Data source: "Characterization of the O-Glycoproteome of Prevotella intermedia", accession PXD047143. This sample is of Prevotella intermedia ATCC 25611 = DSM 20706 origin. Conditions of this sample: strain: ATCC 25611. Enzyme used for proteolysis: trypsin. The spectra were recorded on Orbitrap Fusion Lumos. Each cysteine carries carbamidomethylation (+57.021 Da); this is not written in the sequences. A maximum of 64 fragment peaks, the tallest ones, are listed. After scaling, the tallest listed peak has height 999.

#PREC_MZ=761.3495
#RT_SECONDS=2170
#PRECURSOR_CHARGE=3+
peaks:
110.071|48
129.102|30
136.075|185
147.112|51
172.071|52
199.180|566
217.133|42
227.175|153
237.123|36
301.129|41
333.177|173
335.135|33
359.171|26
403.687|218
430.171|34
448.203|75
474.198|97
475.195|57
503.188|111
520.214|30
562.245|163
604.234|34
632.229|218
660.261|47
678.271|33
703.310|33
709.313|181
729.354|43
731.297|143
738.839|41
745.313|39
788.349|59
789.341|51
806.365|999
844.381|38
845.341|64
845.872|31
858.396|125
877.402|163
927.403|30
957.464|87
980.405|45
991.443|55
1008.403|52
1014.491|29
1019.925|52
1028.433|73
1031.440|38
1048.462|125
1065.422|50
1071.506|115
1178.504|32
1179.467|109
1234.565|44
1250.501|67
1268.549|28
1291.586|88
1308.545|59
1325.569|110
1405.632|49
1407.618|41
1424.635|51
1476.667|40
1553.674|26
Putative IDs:
#1 LISDYHEVGGYGNAPFNN[+0.9840]GEK [0.99]
PTMs: deamidation on N18 | Precursor mass error: -0.9 ppm | Share of listed intensity explained: 81% | Bond coverage: 17 of 20 | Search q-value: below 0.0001 | From protein: Hemin-binding protein (CUB97_05925, A0A2M8M9F8) | Measured neutral mass: 2281.027 Da | Order not shown by the fragments: S3-D4, G19-E20
Ion assignments: immonium H = 110.07, y1-H2O+ = 129.10, immonium Y = 136.08, y1+ = 147.11, internal-GN = 172.07, a2+ = 199.18, b2+ = 227.18, internal-YH = 301.13, y3+ = 333.18, internal-YGN = 335.14, internal-PFN = 359.17, y7++ = 403.69, internal-YHE = 430.17, y4+ = 448.20, internal-PFNN[+0.9840] = 474.20, internal-SDYH = 503.19, y5+ = 562.25, internal-PFNN[+0.9840]GE = 660.26, y6+ = 709.31, b6+ = 729.35, b14++ = 738.84, y7-H2O+ = 788.35, y7-NH3+ = 789.34, y7+ = 806.37, y16++ = 845.87, b7+ = 858.40, y8+ = 877.40, y17++ = 927.40, b8+ = 957.46, y9+ = 991.44, b9+ = 1014.49, y19-NH3++ = 1019.93, y19++ = 1028.43, y10-NH3+ = 1031.44, y10+ = 1048.46, b10+ = 1071.51, b11+ = 1234.57, y12+ = 1268.55, b12+ = 1291.59, y13-NH3+ = 1308.55, y13+ = 1325.57, b13+ = 1405.63, y14-NH3+ = 1407.62, y14+ = 1424.64, b14+ = 1476.67, y15+ = 1553.67